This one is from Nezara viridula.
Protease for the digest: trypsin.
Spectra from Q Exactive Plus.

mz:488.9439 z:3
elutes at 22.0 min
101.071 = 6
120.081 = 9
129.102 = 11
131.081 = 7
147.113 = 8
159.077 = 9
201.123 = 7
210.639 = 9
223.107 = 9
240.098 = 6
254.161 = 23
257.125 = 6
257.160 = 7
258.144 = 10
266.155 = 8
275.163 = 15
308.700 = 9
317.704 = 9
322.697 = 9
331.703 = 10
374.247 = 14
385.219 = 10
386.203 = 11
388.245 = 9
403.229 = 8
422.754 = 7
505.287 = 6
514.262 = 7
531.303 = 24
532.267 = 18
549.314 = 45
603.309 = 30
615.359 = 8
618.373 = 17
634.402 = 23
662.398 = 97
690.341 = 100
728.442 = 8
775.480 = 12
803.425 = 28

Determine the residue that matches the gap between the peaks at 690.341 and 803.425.
Peak-to-peak difference 113.084; matches leucine or isoleucine (L/I), residue mass 113.084.

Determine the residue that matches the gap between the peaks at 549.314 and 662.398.
It works out to 113.084, which fits leucine or isoleucine (L/I) (residue mass 113.084).

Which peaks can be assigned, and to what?
147.11 (y(1)); 403.23 (y(3)); 532.27 (y(4)); 603.31 (y(5)); 690.34 (y(6)); 803.43 (y(7)); 254.16 (b(2)); 549.31 (b(5)); 275.16 (b(5)++); 662.40 (b(6)); 331.70 (b(6)++); 775.48 (b(7)); 388.25 (b(7)++); 129.10 (y(1)-H2O); 257.16 (y(2)-H2O); 258.14 (y(2)-NH3); 385.22 (y(3)-H2O); 386.20 (y(3)-NH3); 514.26 (y(4)-H2O); 531.30 (b(5)-H2O); 266.16 (b(5)-H2O++); 322.70 (b(6)-H2O++); 422.75 (b(8)-H2O++); 634.40 (a(6)); 131.08 (int(SA-CO)); 159.08 (int(SA)); 201.12 (int(LS)); 257.13 (int(QQ)); 101.07 (immonium Q)

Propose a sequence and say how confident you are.
PRPPTLLSAEQQK
Assignment confidence: 99%

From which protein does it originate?
Eukaryotic translation initiation factor 3 subunit B (NEZAVI_LOCUS9808, A0A9P0MS38), residues 592 to 604.

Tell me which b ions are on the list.
b2, b5, b6 and b7.

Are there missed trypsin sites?
None.